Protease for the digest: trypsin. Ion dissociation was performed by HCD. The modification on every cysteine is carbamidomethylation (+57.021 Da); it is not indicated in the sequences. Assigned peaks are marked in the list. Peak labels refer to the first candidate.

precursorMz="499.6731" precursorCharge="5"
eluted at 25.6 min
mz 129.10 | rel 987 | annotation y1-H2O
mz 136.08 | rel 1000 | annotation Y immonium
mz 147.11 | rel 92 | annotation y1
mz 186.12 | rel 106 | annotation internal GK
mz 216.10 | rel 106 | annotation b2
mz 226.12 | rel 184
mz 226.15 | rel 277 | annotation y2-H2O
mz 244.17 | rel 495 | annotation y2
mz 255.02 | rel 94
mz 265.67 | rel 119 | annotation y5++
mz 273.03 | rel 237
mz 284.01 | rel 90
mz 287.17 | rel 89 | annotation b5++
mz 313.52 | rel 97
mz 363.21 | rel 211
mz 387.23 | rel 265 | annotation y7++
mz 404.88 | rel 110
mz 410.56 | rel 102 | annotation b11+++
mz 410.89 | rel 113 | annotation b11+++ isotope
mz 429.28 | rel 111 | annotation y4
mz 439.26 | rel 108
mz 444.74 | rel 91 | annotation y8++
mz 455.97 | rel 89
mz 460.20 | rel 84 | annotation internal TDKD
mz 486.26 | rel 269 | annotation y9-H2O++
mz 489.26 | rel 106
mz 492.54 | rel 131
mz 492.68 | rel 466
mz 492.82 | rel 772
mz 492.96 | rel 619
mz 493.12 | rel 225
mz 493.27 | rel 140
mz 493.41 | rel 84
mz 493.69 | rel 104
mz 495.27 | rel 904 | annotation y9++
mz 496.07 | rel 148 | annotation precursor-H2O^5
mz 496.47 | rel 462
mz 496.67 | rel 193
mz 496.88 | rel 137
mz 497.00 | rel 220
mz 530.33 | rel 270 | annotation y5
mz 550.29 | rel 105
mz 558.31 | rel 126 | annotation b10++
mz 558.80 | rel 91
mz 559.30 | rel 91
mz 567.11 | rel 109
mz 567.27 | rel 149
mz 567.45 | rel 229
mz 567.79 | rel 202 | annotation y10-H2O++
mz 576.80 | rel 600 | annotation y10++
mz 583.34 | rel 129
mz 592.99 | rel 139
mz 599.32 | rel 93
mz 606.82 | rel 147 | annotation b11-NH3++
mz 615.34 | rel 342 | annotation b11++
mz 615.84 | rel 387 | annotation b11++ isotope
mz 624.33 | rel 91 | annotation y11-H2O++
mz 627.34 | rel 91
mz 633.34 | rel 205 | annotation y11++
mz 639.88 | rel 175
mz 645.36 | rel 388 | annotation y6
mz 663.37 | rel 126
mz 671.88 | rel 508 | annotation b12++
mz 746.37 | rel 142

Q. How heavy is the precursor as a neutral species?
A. By the relation M = (m/z − 1.00728) × 5, M is 2493.329 Da.

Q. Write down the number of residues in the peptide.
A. 22 amino acid residues.

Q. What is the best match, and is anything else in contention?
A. TNKKTGKPM[Oxidation]INLYTDKDTGKPK
Reliability: very strong, 99%

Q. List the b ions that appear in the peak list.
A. b2, b5, b10, b11 and b12.

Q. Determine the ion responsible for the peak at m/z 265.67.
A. The ion y5++ accounts for m/z 265.67: the last 5 residues (TGKPK), charge 2+.